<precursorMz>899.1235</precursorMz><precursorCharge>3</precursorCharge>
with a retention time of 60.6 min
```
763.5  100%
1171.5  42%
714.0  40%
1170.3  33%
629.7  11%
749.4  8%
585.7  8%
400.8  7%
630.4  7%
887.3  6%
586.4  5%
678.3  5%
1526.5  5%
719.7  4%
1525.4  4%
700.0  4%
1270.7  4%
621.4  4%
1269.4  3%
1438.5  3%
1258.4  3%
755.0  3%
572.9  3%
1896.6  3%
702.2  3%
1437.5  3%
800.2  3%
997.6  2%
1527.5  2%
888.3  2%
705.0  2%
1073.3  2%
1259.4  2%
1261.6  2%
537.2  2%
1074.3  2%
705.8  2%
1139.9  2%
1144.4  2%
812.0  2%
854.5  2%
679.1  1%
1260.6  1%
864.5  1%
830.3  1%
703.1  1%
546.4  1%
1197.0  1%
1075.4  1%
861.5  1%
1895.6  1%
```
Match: [TMT6plex]-RGNAGDC[Carbamidomethyl]LANPAVPWGQGVEIER
Confidence: 99%
Also possible: none in contention
Elemental formula: C112[13C]4H184N35[15N]O36S
Monoisotopic mass: 2694.3499 Da
Mass error: -0.5 ppm
Intensity explained: 68%
Cleavages seen: 9 of 22
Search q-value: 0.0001
Order not shown by the fragments: R1-D6, C7-A9, P14-W15, G18-R23
Matched peaks: 702.2 -> y6, 830.3 -> y7, 887.3 -> y8, 1170.3 -> y10, 585.7 -> y10++, 1269.4 -> y11, 1437.5 -> y13, 719.7 -> y13++, 800.2 -> b6, 400.8 -> b6++, 1144.4 -> b9, 1258.4 -> b10, 629.7 -> b10++, 678.3 -> b11++, 714.0 -> b12++, 1525.4 -> b13, 763.5 -> b13++, 703.1 -> y6 isotope, 888.3 -> y8 isotope, 1259.4 -> b10 isotope, 1526.5 -> b13 isotope

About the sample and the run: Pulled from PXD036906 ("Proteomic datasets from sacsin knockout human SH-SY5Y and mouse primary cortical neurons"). The sample comes from Mus musculus. Enzyme: trypsin. Frag. method: CID. Fragments were measured at unit resolution, so match them within 0.5 m/z.